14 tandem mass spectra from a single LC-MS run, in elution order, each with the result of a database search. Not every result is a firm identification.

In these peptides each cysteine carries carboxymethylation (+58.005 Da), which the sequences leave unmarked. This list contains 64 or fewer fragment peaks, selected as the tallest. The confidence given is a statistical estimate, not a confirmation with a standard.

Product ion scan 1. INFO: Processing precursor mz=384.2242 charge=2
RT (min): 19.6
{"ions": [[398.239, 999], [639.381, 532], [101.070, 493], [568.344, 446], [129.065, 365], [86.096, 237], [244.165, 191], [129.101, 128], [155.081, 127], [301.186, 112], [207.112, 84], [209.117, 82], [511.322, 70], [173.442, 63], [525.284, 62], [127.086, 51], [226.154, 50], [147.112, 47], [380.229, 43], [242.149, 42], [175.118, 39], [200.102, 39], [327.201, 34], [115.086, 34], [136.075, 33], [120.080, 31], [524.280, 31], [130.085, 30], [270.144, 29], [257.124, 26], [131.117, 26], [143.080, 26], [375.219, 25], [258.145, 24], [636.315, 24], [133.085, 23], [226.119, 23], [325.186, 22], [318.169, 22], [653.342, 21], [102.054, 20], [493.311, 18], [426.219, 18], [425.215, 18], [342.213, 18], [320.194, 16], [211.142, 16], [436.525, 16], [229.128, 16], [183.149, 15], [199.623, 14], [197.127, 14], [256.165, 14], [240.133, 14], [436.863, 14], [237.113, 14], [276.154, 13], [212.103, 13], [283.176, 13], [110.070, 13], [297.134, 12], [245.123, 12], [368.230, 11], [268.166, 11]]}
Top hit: GAAGLPGPK
Estimated confidence: confident
Fragment assignments:
398.239 → y4
639.381 → y7
101.070 → a2
568.344 → y6
129.065 → b2
86.096 → Imm-L/I
244.165 → y2
129.101 → y1-18
155.081 → int PG
301.186 → y3
511.322 → y5
127.086 → int PG-28
226.154 → y2-18
147.112 → y1
380.229 → y4-18
242.149 → int AGL
200.102 → b3
115.086 → int AA-28
524.280 → b7
130.085 → y1-17
257.124 → b4
143.080 → int AA
375.219 → p-18^2+
325.186 → int GLPG
320.194 → y7^2+
211.142 → int LP
229.128 → a4
183.149 → int LP-28
199.623 → y4^2+
256.165 → y5^2+
283.176 → y3-18
268.166 → int GLP

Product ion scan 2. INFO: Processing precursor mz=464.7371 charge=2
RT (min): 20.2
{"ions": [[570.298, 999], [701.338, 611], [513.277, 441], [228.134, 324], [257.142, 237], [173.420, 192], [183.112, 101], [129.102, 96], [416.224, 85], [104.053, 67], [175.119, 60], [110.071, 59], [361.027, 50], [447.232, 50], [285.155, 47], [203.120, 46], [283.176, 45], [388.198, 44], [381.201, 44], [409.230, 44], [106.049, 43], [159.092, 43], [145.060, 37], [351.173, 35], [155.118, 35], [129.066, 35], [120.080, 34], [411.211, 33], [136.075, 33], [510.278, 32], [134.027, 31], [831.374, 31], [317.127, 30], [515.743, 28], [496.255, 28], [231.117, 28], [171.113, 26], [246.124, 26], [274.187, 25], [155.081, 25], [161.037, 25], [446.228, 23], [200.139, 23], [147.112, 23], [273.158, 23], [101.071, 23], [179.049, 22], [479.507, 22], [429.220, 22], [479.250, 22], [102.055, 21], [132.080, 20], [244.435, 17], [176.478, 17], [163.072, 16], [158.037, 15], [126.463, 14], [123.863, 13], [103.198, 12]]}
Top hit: AGVMGPPGSR
Estimated confidence: confident
Fragment assignments:
570.298 → y6
701.338 → y7
513.277 → y5
228.134 → b3
257.142 → y5^2+
416.224 → y4
104.053 → Imm-M
175.119 → y1
203.120 → int VM-28
145.060 → int GS
351.173 → y7^2+
129.066 → b2
496.255 → y5-17
231.117 → int VM
155.081 → int GP
200.139 → a3
101.071 → a2
429.220 → y9^2+

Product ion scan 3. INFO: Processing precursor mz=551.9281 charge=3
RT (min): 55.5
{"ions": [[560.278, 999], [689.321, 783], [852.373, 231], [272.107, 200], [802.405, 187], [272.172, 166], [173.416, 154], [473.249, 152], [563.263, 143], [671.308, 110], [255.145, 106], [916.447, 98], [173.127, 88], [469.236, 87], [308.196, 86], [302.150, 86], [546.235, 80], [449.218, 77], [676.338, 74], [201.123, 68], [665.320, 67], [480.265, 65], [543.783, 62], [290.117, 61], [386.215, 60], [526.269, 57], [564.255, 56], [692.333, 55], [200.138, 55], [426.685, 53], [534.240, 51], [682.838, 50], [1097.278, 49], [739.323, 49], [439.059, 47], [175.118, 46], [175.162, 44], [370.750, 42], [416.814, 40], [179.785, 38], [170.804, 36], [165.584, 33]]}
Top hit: CKPGFFNLESSNPR
Estimated confidence: confident
Fragment assignments:
560.278 → y5
689.321 → y6
852.373 → b7
272.107 → b2-18
802.405 → y7
272.172 → y2
473.249 → y4
563.263 → int PGFFN
671.308 → y6-18
255.145 → y2-17
916.447 → y8
302.150 → int PGF
449.218 → int PGFF
290.117 → b2
386.215 → y3
426.685 → b7^2+
682.838 → y12^2+
175.118 → y1

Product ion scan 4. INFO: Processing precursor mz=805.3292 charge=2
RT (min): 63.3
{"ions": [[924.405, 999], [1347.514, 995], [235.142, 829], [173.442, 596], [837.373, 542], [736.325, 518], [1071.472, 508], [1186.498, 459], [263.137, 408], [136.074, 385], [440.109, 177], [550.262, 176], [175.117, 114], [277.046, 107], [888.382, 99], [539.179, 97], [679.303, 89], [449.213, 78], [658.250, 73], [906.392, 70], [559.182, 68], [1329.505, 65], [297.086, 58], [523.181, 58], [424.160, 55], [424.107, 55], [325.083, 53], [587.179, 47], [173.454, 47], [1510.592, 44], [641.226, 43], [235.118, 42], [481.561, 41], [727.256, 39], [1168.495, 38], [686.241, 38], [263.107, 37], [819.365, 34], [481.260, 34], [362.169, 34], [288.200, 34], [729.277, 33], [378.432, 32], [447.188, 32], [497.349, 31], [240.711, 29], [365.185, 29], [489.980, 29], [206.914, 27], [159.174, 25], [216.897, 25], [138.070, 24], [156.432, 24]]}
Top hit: VYCDFSTGETCIR
Estimated confidence: confident
Fragment assignments:
924.405 → y8
1347.514 → y11
235.142 → a2
837.373 → y7
736.325 → y6
1071.472 → y9
1186.498 → y10
263.137 → b2
136.074 → Imm-Y
440.109 → int YCD
550.262 → y4
175.117 → y1
277.046 → int CD
539.179 → b4
679.303 → y5
449.213 → y3
658.250 → a5
906.392 → y8-18
1329.505 → y11-18
325.083 → int YC
587.179 → int YCDF
1510.592 → y12
1168.495 → y10-18
686.241 → b5
819.365 → y7-18
288.200 → y2

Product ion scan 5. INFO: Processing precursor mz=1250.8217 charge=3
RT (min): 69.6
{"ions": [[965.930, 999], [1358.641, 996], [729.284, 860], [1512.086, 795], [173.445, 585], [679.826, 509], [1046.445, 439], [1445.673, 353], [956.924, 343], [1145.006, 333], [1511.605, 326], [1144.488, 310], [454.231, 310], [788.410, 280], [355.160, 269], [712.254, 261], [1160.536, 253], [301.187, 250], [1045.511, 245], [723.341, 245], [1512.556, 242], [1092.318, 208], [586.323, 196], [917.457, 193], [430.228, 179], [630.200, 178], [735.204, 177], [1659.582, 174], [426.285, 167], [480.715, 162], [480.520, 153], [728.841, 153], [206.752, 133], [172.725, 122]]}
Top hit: NCPGAEVPEGECCPVCPDGSESPTDQETTGVEGPK
Estimated confidence: fairly confident
Fragment assignments:
965.930 → y19^2+
1358.641 → y13
729.284 → b7
679.826 → y13^2+
1046.445 → y20^2+
1445.673 → y14
956.924 → y19-18^2+
1511.605 → y28^2+
1144.488 → y22^2+
454.231 → int PGAEV
788.410 → y8
355.160 → int PGAE
712.254 → b7-17
1160.536 → y11
301.187 → y3
1045.511 → y10
723.341 → y14^2+
586.323 → y6
917.457 → y9
430.228 → y4
1659.582 → b15

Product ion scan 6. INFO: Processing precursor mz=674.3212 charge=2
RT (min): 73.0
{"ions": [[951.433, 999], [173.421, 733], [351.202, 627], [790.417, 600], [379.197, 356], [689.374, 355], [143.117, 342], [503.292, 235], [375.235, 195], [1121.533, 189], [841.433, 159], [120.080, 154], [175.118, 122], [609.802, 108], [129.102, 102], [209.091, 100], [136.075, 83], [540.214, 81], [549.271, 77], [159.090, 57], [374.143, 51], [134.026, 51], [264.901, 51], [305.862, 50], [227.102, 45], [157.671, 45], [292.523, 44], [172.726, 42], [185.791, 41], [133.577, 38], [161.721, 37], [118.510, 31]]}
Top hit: EPGLCTWQSLR
Estimated confidence: confident
Fragment assignments:
951.433 → y7
790.417 → y6
379.197 → b4-18
689.374 → y5
503.292 → y4
375.235 → y3
1121.533 → y9
175.118 → y1
609.802 → y10^2+
209.091 → b2-18
540.214 → b5-18
159.090 → Imm-W
227.102 → b2

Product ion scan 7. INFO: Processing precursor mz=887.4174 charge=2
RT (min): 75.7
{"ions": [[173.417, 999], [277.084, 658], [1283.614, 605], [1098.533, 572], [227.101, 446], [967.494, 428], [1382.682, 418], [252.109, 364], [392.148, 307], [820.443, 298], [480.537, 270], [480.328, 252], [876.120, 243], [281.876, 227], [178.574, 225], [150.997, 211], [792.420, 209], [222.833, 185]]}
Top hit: HNPTGTVLFMGQVM[+15.9949]EP
Estimated confidence: fairly confident
Fragment assignments:
277.084 → int M[+15.9949]E
1283.614 → b12
1098.533 → b10
227.101 → y2-18
967.494 → b9
1382.682 → b13
252.109 → b2
392.148 → y3

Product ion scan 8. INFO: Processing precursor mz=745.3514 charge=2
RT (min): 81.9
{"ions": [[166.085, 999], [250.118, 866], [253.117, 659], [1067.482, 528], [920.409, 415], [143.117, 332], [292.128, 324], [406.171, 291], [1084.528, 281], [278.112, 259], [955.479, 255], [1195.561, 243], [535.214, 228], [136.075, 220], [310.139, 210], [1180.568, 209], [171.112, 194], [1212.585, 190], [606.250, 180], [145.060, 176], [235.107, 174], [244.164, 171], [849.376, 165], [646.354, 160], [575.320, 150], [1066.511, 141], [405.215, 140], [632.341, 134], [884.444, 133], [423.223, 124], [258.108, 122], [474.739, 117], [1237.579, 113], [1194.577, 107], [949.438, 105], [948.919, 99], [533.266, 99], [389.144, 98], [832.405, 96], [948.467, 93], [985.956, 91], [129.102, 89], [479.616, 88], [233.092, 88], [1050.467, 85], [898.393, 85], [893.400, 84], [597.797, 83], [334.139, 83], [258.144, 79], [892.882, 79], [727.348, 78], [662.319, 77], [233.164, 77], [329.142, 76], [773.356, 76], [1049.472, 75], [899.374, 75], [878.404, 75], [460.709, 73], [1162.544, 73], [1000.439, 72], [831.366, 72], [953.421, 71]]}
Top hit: no reliable match

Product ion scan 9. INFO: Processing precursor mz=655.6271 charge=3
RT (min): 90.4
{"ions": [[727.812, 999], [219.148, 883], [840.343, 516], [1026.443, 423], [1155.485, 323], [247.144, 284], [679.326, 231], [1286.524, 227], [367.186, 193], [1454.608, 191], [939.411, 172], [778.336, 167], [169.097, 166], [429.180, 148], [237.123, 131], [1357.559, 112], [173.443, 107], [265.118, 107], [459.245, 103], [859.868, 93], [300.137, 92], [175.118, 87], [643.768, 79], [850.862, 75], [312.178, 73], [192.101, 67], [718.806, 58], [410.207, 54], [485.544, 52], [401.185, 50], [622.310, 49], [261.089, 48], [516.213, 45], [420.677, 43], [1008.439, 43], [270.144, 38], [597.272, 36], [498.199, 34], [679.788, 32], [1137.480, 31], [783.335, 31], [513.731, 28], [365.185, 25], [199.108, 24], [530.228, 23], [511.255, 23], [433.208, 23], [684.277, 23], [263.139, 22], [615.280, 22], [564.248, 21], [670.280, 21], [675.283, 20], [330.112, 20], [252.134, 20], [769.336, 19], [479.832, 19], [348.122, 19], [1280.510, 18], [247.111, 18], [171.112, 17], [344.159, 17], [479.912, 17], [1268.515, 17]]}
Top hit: FVYTPAMESVCGYFHR
Estimated confidence: confident
Fragment assignments:
727.812 → y12^2+
219.148 → a2
840.343 → y6
1155.485 → y9
247.144 → b2
679.326 → y5
1454.608 → y12
778.336 → y13^2+
169.097 → int PA
429.180 → int PAME
237.123 → int YT-28
1357.559 → y11
265.118 → int YT
459.245 → y3
859.868 → y14^2+
300.137 → int PAM
175.118 → y1
643.768 → y10^2+
850.862 → y14-18^2+
312.178 → y2
718.806 → y12-18^2+
410.207 → b3
401.185 → int TPAM
622.310 → y4
261.089 → int ME
516.213 → int PAMES
420.677 → y6^2+
1008.439 → b9-18
270.144 → int TPA
1137.480 → y9-18
513.731 → y8^2+
199.108 → int TP
511.255 → b4
433.208 → int YTPA
263.139 → int VY
615.280 → int PAMESV
670.280 → y11-18^2+
330.112 → int MES-18
252.134 → int TPA-18
769.336 → y13-18^2+
348.122 → int MES
171.112 → int TP-28

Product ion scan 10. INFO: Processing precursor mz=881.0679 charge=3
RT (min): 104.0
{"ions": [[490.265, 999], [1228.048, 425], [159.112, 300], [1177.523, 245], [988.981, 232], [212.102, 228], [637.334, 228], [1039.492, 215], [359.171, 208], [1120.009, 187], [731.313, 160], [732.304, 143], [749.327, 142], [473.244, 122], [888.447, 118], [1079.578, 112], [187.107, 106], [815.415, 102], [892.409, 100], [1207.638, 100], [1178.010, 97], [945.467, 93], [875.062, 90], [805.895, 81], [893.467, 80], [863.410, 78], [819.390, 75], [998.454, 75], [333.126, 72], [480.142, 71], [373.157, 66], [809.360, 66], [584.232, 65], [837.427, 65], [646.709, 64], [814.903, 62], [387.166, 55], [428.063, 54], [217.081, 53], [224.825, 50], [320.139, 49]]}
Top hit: SVTDCTSNFCLFQSNSKDLLFR
Estimated confidence: fairly confident
Fragment assignments:
1228.048 → y20^2+
159.112 → a2
1177.523 → y19^2+
988.981 → y16^2+
1039.492 → y17^2+
1120.009 → y18^2+
888.447 → y14^2+
1079.578 → y9
187.107 → b2
1207.638 → y10
945.467 → y15^2+
875.062 → p-18^3+
805.895 → y13-18^2+
814.903 → y13^2+

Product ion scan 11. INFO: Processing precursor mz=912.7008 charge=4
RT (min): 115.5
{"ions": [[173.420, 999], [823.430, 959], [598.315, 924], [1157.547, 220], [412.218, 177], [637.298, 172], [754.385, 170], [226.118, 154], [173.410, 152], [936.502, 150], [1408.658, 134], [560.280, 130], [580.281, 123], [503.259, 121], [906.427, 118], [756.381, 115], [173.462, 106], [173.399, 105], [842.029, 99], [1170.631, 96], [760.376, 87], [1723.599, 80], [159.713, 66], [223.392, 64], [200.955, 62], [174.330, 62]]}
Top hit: TGDAGPVGPPGPPGPPGPPGPPSAGFDFSFLPQPPQEK
Estimated confidence: tentative
Fragment assignments:
823.430 → y7
598.315 → y5
1157.547 → b14
412.218 → y7^2+
637.298 → b8-18
226.118 → int PQ
936.502 → y8
1408.658 → b17
580.281 → b7-18
503.259 → int PPGPPG
906.427 → b11
1170.631 → y10

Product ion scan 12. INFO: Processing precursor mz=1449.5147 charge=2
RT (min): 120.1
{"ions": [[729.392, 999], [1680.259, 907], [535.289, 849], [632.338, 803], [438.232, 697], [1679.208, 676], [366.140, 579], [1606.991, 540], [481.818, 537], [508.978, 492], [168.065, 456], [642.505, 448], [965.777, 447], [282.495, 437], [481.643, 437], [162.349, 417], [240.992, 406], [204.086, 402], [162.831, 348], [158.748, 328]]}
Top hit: no reliable match

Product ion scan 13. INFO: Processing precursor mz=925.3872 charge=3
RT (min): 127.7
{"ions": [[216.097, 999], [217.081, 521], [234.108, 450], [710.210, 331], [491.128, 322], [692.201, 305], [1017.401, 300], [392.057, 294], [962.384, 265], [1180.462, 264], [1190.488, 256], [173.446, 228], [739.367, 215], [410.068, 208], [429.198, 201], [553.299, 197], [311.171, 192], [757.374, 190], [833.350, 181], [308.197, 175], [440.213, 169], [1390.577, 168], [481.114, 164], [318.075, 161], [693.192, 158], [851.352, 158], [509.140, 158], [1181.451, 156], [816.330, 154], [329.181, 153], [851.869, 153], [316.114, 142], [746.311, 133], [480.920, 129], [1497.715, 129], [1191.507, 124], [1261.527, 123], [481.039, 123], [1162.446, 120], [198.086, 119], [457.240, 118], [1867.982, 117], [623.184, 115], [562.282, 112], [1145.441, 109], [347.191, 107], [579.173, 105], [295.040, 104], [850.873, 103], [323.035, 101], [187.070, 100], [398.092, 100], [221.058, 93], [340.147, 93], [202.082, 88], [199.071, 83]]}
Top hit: CCSVNSPPLYCNSEIDAEINTLQS
Estimated confidence: fairly confident
Fragment assignments:
216.097 → y2-18
217.081 → y2-17
234.108 → y2
710.210 → b6
491.128 → b4-18
692.201 → b6-18
1017.401 → b9
392.057 → b3-18
1180.462 → b10
410.068 → b3
429.198 → int EIDA
308.197 → int PPL
509.140 → b4
329.181 → y3-18
316.114 → int DAE
746.311 → int PPLYCN
1162.446 → b10-18
457.240 → int NTLQ
623.184 → b5
562.282 → y5
347.191 → y3
295.040 → a2
323.035 → b2
187.070 → int DA
202.082 → int NS

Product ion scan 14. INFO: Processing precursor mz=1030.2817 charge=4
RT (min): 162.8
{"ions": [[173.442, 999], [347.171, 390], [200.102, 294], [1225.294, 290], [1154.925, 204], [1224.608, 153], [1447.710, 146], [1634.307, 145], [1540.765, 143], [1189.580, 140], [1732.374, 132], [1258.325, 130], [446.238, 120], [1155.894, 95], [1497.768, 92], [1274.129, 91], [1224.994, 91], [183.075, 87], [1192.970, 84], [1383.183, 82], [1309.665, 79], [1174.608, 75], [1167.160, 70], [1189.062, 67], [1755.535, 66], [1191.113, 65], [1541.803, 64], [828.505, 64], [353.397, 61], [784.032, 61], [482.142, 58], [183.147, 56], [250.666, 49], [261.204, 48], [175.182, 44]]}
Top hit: AQFVPLPVSVSVEFAVAATDCIAKEVVDPTKCNLLAEK
Estimated confidence: fairly confident
Fragment assignments:
347.171 → b3
200.102 → b2
1154.925 → y32^3+
1224.608 → y22^2+
1447.710 → y26^2+
1540.765 → y28^2+
446.238 → b4
1274.129 → y23^2+
183.075 → b2-17
1383.183 → y25^2+
1309.665 → y24^2+
1174.608 → y10
1189.062 → y21^2+

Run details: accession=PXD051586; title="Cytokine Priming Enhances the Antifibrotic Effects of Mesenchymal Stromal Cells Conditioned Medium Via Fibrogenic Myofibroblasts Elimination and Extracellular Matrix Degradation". The specimen is from Homo sapiens. Conditioned medium concentrated on 3 kDa filters, protein quantified by Bradford, trypsin digestion; label-free LC-MS/MS on Ultimate 3000 HPLC with Orbitrap Fusion; Mascot search against human SwissProt. Conditions of this sample: strain: adipose-derived mesenchymal stromal cells; material: conditioned medium; treatment: none (resting); extract: proteins retained on 3 kDa filter. Protease for the digest: trypsin. Instrument: Orbitrap Fusion.